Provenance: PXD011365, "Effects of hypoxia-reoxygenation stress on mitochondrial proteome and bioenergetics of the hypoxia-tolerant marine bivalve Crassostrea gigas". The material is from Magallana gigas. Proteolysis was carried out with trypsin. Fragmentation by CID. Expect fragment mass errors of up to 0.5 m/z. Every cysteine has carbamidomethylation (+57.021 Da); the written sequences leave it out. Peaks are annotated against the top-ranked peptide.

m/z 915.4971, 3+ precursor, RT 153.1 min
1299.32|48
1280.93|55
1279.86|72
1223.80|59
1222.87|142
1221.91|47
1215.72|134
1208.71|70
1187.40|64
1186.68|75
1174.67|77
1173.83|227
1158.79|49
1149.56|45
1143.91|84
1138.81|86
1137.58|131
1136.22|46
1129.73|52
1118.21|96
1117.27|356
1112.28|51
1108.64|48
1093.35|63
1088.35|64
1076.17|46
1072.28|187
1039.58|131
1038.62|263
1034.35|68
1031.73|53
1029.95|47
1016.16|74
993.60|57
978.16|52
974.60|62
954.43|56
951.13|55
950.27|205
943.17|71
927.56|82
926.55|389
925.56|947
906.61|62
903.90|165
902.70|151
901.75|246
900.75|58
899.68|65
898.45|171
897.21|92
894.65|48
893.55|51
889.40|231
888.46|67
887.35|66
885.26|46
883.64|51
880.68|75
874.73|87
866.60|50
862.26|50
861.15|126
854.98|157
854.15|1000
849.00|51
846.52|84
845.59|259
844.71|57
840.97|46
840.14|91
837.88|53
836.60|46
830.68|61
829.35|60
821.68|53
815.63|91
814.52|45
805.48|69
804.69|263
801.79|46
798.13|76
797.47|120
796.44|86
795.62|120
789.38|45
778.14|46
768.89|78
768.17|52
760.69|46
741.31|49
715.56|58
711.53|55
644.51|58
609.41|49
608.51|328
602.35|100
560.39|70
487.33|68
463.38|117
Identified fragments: 487.33 y4 | 602.35 y5 +D | 925.56 y8 +PLL | 1038.62 y9 +I | 1137.58 y10 +V | 1208.71 y11 +A | 1117.27 y21²⁺ | 1173.83 y22²⁺ +I | 804.69 b16²⁺ | 854.15 b17²⁺ +V | 1072.28 b21²⁺ | 901.75 y17²⁺ or b18-H2O²⁺ | 950.27 y18²⁺ or b19-H2O²⁺ | 926.55 y8 M+1 | 1039.58 y9 M+1
Best candidate: ADVIIGNYPEGHQAAAVIPLLDLAQR
Estimated confidence: firm
Modified residues: none
Monoisotopic mass: 2743.4657 Da
Precursor mass error: +1.4 ppm